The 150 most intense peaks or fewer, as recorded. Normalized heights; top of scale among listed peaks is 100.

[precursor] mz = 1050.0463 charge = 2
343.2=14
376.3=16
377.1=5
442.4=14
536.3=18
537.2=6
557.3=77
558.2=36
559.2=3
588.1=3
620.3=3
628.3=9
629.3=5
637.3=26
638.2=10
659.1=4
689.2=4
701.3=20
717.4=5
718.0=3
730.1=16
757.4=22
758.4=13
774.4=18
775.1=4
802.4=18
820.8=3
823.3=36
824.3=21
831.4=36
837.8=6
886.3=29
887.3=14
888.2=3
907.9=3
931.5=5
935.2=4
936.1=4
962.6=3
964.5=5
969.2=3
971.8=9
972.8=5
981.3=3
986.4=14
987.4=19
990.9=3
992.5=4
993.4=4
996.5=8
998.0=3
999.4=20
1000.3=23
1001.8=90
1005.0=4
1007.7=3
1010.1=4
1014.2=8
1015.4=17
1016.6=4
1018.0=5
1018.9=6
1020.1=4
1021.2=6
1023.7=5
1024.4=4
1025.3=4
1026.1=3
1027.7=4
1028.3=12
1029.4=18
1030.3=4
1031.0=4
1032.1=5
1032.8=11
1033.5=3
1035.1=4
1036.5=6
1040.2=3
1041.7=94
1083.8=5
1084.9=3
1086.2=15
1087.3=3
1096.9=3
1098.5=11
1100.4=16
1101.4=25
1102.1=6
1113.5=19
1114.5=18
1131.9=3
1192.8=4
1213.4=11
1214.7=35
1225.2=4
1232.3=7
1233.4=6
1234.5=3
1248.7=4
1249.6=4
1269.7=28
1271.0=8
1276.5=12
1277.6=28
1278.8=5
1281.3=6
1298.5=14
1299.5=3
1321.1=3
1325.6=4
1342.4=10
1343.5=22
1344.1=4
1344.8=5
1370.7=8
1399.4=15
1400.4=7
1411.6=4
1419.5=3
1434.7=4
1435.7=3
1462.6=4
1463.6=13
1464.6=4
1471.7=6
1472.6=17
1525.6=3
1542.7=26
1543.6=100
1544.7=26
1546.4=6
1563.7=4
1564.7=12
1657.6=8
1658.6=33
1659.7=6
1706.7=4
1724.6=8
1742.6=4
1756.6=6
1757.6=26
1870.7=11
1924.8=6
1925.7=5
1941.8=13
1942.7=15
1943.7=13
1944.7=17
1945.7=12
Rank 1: [TMT6plex]-LVDAEELNYWTC[Carbamidomethyl]K[TMT6plex] - 0.99
Modified residues: a TMT 6/10/11-plex tag on the N-terminus, carbamidomethylation on C12 and a TMT 6/10/11-plex tag on K13
Formula: C89[13C]8H149N19[15N]2O28S
Error: -1.4 ppm
Matched intensity: 28%
Bond coverage: 12 of 12
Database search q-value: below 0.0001
Taxon: Mus musculus
Precursor neutral mass: 2098.078 Da
Order taken from the database: none
What each peak is: b1 at 343.2, y1 at 376.3, y1 iso1 at 377.1, b2 at 442.4, y2 at 536.3, y2 iso1 at 537.2, b3 at 557.3, b3 iso1 at 558.2, y3-NH3 at 620.3, b4 at 628.3, b4 iso1 at 629.3, y3 at 637.3, y3 iso1 at 638.2, b5 at 757.4, b5 iso1 at 758.4, y4 at 823.3, y4 iso1 at 824.3, b6 at 886.3, b6 iso1 at 887.3, y5 at 986.4, b7 at 999.4, y6 at 1100.4, b8 at 1113.5, b9 at 1276.5, y8-NH3 at 1325.6, b10 at 1462.6, y9 at 1471.7, y10 at 1542.7, b11 at 1563.7, y11 at 1657.6, b12-NH3 at 1706.7

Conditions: Sample organism: Mus musculus. The enzyme used for digestion was trypsin. Peptide fragmentation: CID. Low-resolution MS/MS; allow 0.5 m/z on fragment masses.